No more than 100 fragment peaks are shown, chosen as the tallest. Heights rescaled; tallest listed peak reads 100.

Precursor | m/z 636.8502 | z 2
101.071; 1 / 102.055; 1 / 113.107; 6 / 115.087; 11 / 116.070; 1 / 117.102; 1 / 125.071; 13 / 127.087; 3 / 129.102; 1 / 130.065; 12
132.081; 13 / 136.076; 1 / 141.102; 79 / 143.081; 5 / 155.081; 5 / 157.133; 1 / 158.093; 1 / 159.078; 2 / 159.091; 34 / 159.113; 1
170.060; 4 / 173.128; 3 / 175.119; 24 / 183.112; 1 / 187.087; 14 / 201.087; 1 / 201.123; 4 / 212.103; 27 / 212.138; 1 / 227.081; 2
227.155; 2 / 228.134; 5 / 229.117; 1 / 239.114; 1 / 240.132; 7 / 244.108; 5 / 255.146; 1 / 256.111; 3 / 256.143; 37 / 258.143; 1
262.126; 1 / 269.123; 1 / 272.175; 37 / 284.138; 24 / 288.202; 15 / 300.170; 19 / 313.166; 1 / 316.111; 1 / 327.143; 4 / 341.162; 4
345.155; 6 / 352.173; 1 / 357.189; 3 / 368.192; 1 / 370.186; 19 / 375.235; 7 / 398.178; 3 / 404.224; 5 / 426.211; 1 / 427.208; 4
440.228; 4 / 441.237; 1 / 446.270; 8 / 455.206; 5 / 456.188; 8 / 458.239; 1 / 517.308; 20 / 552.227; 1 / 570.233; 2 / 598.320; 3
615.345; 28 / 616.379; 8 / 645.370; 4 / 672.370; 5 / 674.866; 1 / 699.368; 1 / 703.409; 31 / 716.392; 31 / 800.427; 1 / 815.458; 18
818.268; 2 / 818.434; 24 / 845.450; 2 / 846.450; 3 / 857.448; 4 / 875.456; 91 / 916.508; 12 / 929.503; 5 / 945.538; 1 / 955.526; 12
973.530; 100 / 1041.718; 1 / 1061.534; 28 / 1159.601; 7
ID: IWGTVTPTEIR, probability 99%
PTMs: none
Chemical formula: C58H93N15O17
Theoretical neutral mass: 1271.6874 Da
Intensity explained: 38%
Residues the ladder does not order: P7-E9
Labelled peaks: 102.055: imm E, 158.093: y1-NH3, 159.091: imm W, 175.119: y1, 240.132: internal GTV-H2O, 258.143: internal GTV, 272.175: a2, 288.202: y2, 300.170: b2, 327.143: internal WGT-H2O, 345.155: internal WGT, 357.189: b3, 440.228: b4-H2O, 441.237: internal PTEI, 458.239: b4, 598.320: y5-NH3, 615.345: y5, 699.368: y6-NH3, 716.392: y6, 815.458: y7, 916.508: y8, 955.526: y9-H2O, 973.530: y9, 1159.601: y10
Likely also present: GGPWGDSVAASLR, 2+, precursor 636.82. Ions: 212.103: b3, 375.235: y3, 446.270: y4, 455.206: b5, 517.308: y5, 570.233: b6, 616.379: y6, 703.409: y7, 818.434: y8, 875.456: y9, 1061.534: y10

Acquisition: The sample under study is from Microbacterium sp. The sample: strain: HG3. Digested with trypsin. Recorded on Q Exactive HF.